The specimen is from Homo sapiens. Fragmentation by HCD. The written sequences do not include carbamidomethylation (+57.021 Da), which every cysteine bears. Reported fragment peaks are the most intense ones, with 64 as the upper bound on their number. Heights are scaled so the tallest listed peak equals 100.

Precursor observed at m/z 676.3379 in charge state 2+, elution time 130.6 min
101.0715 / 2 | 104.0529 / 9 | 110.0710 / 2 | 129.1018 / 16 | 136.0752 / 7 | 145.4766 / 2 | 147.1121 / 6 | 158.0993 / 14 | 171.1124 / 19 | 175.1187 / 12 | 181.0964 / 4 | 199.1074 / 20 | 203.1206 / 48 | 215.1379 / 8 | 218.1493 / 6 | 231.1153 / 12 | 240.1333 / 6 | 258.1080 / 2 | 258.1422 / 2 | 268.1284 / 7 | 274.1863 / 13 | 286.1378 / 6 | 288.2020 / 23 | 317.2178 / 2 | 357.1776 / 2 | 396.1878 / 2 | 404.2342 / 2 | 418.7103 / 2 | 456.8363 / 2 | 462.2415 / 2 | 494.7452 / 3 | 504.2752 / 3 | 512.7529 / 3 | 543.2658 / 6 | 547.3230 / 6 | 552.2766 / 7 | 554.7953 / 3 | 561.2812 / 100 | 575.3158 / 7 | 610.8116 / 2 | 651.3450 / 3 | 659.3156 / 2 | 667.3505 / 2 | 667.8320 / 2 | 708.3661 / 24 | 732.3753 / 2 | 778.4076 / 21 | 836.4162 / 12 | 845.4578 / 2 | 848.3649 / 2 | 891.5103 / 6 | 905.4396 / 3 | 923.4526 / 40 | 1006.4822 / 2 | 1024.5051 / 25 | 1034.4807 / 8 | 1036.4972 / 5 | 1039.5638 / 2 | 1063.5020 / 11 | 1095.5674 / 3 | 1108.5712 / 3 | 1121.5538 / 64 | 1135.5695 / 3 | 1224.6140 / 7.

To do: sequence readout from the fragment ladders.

The precursor's neutral mass is 1350.661 Da, given m/z 676.3379 and charge 2+.

y series from the C-terminal end, starting value H2O + H+ (19.018):
y1 175.1187: +156.1009 = R
y2 274.1863: +99.0676 = V
y4 504.2752: +230.0889 = a gap that could be E + T, or M + V
y5 651.3450: +147.0698 = F
y6 708.3661: +57.0211 = G
y7 836.4162: +128.0501 = Q
y8 923.4526: +87.0364 = S
y9 1024.5051: +101.0525 = T
y10 1121.5538: +97.0487 = P
Going from the last y ion to the whole peptide (MH+): 230.11 = a gap that could be M + V

Sequence with mass gaps: <230.11>PTSQGF<230.0889>VR.

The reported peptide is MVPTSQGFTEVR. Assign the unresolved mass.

230.11 = MV (calculated 230.109)
230.0889 = TE (calculated 230.090)
Its calculated mass is 1350.660 Da, and the precursor gives 1350.661.

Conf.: confident, 99%
Matched peaks: y1 175.12, y2 274.19, y4 504.28, y5 651.35, y6 708.37, y7 836.42, y7++ 418.71, y8 923.45, y9 1024.51, y9++ 512.75, y10 1121.55, y10++ 561.28, y11++ 610.81, b2 231.12, y8-H2O 905.44, y9-H2O 1006.48, y10-H2O++ 552.28, a2 203.12, p-NH3++ 667.83, int PT-CO 171.11, int PT-H2O 181.10, int PT 199.11, int PTS-H2O 268.13, int PTS 286.14, Imm-Q 101.07, Imm-M 104.05